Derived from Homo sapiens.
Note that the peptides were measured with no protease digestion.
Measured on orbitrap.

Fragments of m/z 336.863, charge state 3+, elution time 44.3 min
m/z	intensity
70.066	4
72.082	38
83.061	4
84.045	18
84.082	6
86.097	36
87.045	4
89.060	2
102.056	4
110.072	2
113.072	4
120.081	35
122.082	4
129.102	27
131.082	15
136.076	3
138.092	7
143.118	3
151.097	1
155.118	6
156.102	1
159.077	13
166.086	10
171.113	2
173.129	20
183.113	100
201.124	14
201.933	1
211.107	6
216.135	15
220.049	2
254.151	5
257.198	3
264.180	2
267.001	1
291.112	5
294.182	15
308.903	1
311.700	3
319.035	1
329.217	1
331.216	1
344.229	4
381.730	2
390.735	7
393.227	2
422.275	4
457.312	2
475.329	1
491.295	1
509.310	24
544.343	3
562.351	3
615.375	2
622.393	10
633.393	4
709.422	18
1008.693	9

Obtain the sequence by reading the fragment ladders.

Converting the precursor at m/z 336.863 (3+) to neutral mass gives 1007.567 Da.

y series, C-terminal residue first, counted from water plus a proton (19.018):
y1 166.086: +147.068 = F
y2 294.182: +128.096 = K
y3 422.275: +128.093 = K
y4 509.310: +87.035 = S
y5 622.393: +113.083 = L/I
y6 709.422: +87.029 = S
Spacing between the final y ion and MH+: 299.15 = possibly L/I + W

From these steps alone: [299.15]SLSKKF. Any L could be I.

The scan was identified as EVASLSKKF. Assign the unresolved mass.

EVA accounts for the 299.15 gap (calc. 299.148).
Its calculated mass is 1007.565 Da, and the precursor gives 1007.567.

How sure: near certain, 99%
Fragment assignments:
166.086  y1
294.182  y2
422.275  y3
509.310  y4
622.393  y5
311.700  y5²⁺
709.422  y6
390.735  y7²⁺
491.295  y4-H2O
381.730  y7-H2O²⁺
211.107  b2-H2O
102.056  a1
201.124  a2
131.082  internal AS-CO
143.118  internal VA-CO
159.077  internal AS
171.113  internal VA
216.135  internal SK
257.198  internal KK
329.217  internal LSK
344.229  internal SKK
457.312  internal LSKK
72.082  imm. V
84.045  imm. E-H2O
84.082  imm. K-NH3
86.097  imm. L/I
120.081  imm. F